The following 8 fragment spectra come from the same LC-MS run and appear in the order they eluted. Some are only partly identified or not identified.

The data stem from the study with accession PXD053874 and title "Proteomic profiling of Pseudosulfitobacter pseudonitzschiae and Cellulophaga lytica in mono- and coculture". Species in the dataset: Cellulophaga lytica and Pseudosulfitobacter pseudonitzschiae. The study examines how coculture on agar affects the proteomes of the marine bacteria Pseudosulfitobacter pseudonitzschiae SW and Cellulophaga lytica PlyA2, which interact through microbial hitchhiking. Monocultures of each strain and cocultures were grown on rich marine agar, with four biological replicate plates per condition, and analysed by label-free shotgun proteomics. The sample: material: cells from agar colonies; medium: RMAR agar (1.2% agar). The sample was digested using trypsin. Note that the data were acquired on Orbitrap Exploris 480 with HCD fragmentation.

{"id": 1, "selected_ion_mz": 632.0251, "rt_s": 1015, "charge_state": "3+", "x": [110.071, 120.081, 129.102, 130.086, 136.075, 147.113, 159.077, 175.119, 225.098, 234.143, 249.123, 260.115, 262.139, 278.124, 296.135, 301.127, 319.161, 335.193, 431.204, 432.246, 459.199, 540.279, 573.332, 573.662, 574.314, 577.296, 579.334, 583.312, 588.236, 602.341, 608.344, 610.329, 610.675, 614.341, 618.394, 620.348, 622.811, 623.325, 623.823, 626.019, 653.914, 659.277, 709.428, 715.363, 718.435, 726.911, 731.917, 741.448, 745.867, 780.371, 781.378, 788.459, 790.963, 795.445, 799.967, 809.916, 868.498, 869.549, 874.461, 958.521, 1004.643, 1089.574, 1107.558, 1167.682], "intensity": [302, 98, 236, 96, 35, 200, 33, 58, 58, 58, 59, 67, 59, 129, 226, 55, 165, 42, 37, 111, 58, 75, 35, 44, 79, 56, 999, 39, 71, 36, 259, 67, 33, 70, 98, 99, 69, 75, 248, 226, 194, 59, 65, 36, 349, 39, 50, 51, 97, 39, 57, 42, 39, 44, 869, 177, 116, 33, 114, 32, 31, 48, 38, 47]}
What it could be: {"ASHYEAPIRKPLVIGDK": 0.99}
Chemical formula: C86H140N24O24 | Precursor mass error: +3.3 ppm | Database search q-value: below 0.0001
Explained peaks: 579.334: y15^3, 799.967: y14^2, 718.435: y13^2, 110.071: immonium H, 608.344: y16^3, 129.102: y1-H2O, 296.135: b3, 626.019: precursor-H2O^3, 147.113: y1, 653.914: y12^2, 319.161: y3, 278.124: b3-H2O, 868.498: y15^2, 432.246: y4, 618.394: y11^2, 130.086: y1-NH3, 588.236: b5, 709.428: y13-H2O^2, 262.139: y2, 659.277: b6, 459.199: b4, 225.098: int SH, 301.127: int HY, 741.448: y7, 731.917: b13^2, 788.459: b14^2, 790.963: y14-H2O^2, 431.204: a4, 136.075: immonium Y, 869.549: y8, 159.077: b2

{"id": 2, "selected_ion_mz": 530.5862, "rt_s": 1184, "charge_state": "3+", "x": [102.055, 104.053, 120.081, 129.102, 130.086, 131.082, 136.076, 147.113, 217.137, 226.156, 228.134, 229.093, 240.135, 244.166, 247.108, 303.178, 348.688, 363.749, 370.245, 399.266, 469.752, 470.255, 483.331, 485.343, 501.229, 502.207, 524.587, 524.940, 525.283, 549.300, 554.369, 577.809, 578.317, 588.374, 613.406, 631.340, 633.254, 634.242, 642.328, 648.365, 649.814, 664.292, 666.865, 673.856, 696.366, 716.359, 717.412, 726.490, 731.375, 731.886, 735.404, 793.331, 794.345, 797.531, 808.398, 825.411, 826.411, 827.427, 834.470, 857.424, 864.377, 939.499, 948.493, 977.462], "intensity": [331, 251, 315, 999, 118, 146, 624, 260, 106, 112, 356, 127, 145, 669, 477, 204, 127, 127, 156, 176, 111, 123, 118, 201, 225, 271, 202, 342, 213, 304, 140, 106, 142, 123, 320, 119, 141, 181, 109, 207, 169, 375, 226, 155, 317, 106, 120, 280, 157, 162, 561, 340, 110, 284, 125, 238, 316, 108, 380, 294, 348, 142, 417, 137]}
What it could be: {"TC[+71.0371]NNKTPFMYTAK": 0.65, "QYNNMLEGYKNSK with an M+1 precursor": 0.15}
Explained peaks, taking the likeliest candidate: 129.102: y1-H2O, 136.076: immonium Y, 120.081: immonium F, 857.424: y7, 147.113: y1, 104.053: immonium M, 524.587: precursor-H2O^3, 977.462: b8, 130.086: y1-NH3
Probable co-eluting peptide: LNVSVSTVSR (2+), giving 228.134: b2, 549.300: y5, 648.365: y6, 735.404: y7, 834.470: y8

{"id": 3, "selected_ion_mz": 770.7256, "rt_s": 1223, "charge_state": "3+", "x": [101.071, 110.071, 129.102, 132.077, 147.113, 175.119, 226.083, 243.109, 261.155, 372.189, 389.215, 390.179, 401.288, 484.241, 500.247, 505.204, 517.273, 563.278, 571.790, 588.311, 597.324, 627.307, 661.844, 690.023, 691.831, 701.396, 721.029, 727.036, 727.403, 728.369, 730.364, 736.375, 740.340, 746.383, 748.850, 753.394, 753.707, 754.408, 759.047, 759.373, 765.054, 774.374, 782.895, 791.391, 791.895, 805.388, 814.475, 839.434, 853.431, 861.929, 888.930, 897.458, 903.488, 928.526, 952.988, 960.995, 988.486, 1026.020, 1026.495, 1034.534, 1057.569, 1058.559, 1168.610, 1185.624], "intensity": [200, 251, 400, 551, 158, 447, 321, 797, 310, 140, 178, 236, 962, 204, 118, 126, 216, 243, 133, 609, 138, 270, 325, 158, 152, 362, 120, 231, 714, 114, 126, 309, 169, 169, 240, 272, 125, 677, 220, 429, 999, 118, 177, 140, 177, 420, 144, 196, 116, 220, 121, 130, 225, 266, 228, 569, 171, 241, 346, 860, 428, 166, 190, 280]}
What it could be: {"NQFDKINQHQENLLAQQNK": 0.99}
Chemical formula: C98H156N32O33 | Precursor mass error: +1.6 ppm | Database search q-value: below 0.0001
Explained peaks: 765.054: precursor-NH3^3, 1034.534: y17^2, 243.109: b2, 588.311: y5, 960.995: y16^2, 1057.569: y9, 805.388: b13^2, 129.102: y1-H2O, 701.396: y6, 661.844: y11^2, 226.083: b2-NH3, 261.155: y2, 1185.624: y10, 627.307: b10^2, 928.526: y8, 110.071: immonium H, 563.278: b9^2, 1026.020: y17-NH3^2, 748.850: b12^2, 390.179: b3, 903.488: y15^2, 861.929: b14^2, 517.273: y4, 101.071: immonium Q, 839.434: y14^2, 1168.610: y10-NH3, 389.215: y3, 782.895: y13^2, 988.486: b8, 746.383: b6, 740.340: b12-NH3^2, 690.023: y17^3, 147.113: y1, 691.831: b11^2, 814.475: y7, 372.189: y3-NH3, 897.458: b15^2, 505.204: b4, 888.930: b15-NH3^2, 500.247: y4-NH3, 774.374: y13-NH3^2, 853.431: b14-NH3^2, 728.369: b6-H2O

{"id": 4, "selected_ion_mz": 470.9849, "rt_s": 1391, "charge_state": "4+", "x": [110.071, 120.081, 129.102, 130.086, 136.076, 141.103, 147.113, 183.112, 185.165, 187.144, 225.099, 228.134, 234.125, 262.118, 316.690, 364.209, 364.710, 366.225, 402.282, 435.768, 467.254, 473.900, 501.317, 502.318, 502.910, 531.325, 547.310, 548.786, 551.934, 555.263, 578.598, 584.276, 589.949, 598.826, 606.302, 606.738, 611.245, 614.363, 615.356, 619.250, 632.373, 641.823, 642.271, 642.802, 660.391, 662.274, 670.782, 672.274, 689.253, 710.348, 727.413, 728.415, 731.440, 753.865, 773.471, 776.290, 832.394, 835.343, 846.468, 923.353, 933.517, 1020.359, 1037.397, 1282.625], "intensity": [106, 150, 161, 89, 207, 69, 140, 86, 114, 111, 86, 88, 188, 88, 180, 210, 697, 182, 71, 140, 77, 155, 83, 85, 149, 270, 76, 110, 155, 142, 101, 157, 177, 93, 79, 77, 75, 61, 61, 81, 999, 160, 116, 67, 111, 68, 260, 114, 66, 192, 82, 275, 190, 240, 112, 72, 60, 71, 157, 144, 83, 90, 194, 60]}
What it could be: {"INFSHADYSDVTERVK": 0.99}
Chemical formula: C82H125N23O28 | Precursor mass error: +2.2 ppm | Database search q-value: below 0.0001
Explained peaks: 632.373: y5, 531.325: y4, 753.865: y13^2, 136.076: immonium Y, 710.348: y12^2, 731.440: y6, 234.125: int NF-CO, 366.225: y6^2, 316.690: y5^2, 589.949: y15^3, 129.102: y1-H2O, 641.823: y11^2, 846.468: y7, 551.934: y14^3, 473.900: y12^3, 120.081: immonium F, 502.910: y13^3, 147.113: y1, 548.786: y9^2, 110.071: immonium H, 130.086: y1-NH3, 228.134: b2, 262.118: int NF, 225.099: int SH, 606.302: y10^2, 467.254: y8^2, 402.282: y3, 614.363: y5-H2O, 1282.625: y11

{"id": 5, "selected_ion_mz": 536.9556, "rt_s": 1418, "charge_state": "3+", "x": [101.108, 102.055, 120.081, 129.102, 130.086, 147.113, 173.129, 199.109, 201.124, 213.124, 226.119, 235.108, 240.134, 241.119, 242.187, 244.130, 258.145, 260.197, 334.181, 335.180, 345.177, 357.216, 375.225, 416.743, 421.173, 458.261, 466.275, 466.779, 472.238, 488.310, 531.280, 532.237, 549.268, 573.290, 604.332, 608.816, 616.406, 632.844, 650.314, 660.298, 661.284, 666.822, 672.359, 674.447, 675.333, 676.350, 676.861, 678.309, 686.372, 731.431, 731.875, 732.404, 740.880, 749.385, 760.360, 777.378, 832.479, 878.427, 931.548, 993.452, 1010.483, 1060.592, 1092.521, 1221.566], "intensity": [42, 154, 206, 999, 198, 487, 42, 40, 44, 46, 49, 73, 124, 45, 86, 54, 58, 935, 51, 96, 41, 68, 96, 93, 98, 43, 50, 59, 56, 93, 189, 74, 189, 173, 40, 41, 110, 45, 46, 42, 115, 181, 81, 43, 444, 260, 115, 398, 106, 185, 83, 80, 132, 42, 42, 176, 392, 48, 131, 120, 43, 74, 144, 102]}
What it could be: {"KESGFEVTDKIDIK": 0.99}
Chemical formula: C71H117N17O25 | Precursor mass error: +2.7 ppm | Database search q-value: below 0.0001
Explained peaks: 129.102: y1-H2O, 260.197: y2, 147.113: y1, 675.333: b12^2, 678.309: b6, 832.479: y7, 120.081: immonium F, 130.086: y1-NH3, 531.280: precursor-NH3^3, 549.268: b5, 731.431: y6, 666.822: b12-NH3^2, 777.378: b7, 102.055: immonium E, 740.880: y13^2, 931.548: y8, 240.134: b2-H2O, 993.452: b9, 661.284: b6-NH3, 616.406: y5, 421.173: int ESGF, 375.225: y3, 488.310: y4, 416.743: y7^2, 242.187: y2-H2O, 731.875: b13^2, 1060.592: y9, 532.237: b5-NH3, 357.216: y3-H2O, 258.145: b2, 472.238: int DKID, 244.130: int DK, 466.275: y8^2, 878.427: b8, 650.314: a6, 632.844: y11^2, 241.119: b2-NH3, 201.124: int VT, 458.261: int TDKI, 173.129: int VT-CO, 749.385: a7, 101.108: a1, 760.360: b7-NH3, 660.298: b6-H2O, 345.177: b3, 608.816: b11-H2O^2, 604.332: y10^2

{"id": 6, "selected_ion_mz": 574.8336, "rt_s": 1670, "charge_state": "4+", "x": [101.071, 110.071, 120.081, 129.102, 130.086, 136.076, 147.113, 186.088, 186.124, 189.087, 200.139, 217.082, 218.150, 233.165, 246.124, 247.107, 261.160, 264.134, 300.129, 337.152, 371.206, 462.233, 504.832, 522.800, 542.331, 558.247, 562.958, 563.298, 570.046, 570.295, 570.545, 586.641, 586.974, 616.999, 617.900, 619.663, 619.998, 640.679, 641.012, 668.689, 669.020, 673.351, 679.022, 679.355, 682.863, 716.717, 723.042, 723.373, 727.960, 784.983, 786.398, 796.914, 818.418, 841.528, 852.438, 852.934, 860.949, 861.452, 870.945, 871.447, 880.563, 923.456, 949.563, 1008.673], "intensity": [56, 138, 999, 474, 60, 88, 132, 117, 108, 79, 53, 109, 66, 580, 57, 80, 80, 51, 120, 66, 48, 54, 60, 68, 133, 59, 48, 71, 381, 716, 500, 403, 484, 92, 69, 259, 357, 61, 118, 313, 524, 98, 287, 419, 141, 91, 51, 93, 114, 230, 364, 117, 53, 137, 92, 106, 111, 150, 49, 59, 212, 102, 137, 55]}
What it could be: {"ANNVSEINGYIIKPIKPGQLK": 0.90}
Chemical formula: C104H174N28O30 | Precursor mass error: +4.4 ppm | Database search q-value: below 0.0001
Explained peaks: 129.102: y1-H2O, 784.983: y14^2, 880.563: y8, 841.528: y15^2, 949.563: y17^2, 542.331: y5, 147.113: y1, 300.129: b3, 186.088: b2, 727.960: y13^2, 136.076: immonium Y, 504.832: y9^2, 130.086: y1-NH3, 101.071: immonium Q

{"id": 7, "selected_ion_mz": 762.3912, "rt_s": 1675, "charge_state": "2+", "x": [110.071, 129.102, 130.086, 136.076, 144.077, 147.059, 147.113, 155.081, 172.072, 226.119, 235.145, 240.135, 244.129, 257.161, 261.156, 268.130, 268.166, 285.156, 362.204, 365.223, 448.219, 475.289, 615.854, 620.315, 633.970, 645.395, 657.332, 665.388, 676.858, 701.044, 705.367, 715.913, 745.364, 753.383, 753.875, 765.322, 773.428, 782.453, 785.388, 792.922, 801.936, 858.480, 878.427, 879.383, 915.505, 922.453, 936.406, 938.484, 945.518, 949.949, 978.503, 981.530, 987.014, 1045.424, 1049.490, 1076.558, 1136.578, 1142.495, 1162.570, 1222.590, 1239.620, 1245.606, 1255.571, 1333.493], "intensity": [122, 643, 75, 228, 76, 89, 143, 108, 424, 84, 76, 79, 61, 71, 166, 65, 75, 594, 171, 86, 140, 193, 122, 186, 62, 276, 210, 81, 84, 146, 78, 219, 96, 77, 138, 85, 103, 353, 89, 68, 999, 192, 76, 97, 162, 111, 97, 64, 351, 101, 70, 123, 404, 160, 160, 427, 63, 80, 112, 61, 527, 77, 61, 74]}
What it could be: {"NGLYMYHGILTNK": 0.99}
Chemical formula: C69H106N18O19S | Precursor mass error: +5.0 ppm | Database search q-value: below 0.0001
Explained peaks: 129.102: y1-H2O, 285.156: b3, 1239.620: y10, 1076.558: y9, 172.072: b2, 782.453: y7, 945.518: y8, 645.395: y6, 136.076: immonium Y, 475.289: y4, 620.315: y10^2, 362.204: y3, 261.156: y2, 1049.490: b9, 147.113: y1, 448.219: b4, 753.875: precursor-NH3^2, 110.071: immonium H, 1162.570: b10, 936.406: b8, 879.383: b7, 676.858: y11^2, 705.367: y12^2, 1245.606: b11-H2O, 753.383: precursor-H2O^2, 144.077: a2, 130.086: y1-NH3, 257.161: a3, 268.130: b3-NH3, 244.129: y2-NH3, 1222.590: y10-NH3

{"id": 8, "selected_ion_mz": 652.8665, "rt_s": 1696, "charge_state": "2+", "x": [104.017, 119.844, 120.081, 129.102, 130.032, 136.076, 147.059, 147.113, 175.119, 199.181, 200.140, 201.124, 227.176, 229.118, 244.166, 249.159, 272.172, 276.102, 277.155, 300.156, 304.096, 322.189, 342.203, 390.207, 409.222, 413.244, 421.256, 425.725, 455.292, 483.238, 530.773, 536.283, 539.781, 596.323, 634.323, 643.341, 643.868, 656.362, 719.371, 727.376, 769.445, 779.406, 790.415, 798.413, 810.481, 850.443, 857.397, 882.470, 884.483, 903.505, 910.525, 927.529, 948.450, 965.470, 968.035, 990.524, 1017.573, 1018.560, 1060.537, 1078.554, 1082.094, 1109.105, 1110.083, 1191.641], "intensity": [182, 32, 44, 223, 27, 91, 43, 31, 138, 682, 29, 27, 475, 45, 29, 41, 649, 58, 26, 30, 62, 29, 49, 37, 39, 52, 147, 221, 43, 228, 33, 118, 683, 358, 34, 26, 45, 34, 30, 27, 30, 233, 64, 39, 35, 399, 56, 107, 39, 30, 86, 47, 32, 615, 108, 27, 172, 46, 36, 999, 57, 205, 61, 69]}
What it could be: {"IILDAKDDVFR": 0.99}
Chemical formula: C59H97N15O18 | Precursor mass error: +3.7 ppm | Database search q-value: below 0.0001
Explained peaks: 1078.554: y9, 539.781: y9^2, 199.181: a2, 965.470: y8, 227.176: b2, 850.443: y7, 596.323: y10^2, 779.406: y6, 483.238: y8^2, 425.725: y7^2, 421.256: y3, 175.119: y1, 536.283: y4, 1191.641: y10, 342.203: int ILD, 229.118: int LD, 120.081: immonium F, 455.292: b4, 390.207: y6^2, 1060.537: y9-H2O, 530.773: y9-H2O^2, 948.450: y8-NH3, 769.445: b7, 300.156: int LDA, 200.140: int AK, 322.189: y2, 201.124: int LD-CO